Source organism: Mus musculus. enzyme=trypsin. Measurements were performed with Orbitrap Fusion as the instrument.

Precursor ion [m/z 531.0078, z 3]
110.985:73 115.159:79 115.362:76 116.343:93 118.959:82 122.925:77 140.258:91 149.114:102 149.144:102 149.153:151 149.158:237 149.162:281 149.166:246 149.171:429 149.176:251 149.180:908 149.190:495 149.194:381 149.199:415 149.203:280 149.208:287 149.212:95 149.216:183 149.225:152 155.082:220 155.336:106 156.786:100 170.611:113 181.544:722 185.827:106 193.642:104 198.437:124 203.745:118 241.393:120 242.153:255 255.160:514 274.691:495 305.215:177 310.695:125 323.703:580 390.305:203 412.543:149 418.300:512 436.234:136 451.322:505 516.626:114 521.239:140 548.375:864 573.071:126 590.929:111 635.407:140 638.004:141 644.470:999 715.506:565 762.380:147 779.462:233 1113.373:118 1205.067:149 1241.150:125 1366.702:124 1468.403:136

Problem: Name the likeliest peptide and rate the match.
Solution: (+304.21)-LLLAPGSSPK(+304.21) (confidence 0.99)

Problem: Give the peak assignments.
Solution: y2++ 274.691, intact tag 305.215, a1+ 390.305, b1+ 418.300, y1+ 451.322, y2+ 548.375, y3+ 635.407, b3+ 644.470, b4+ 715.506, y5+ 779.462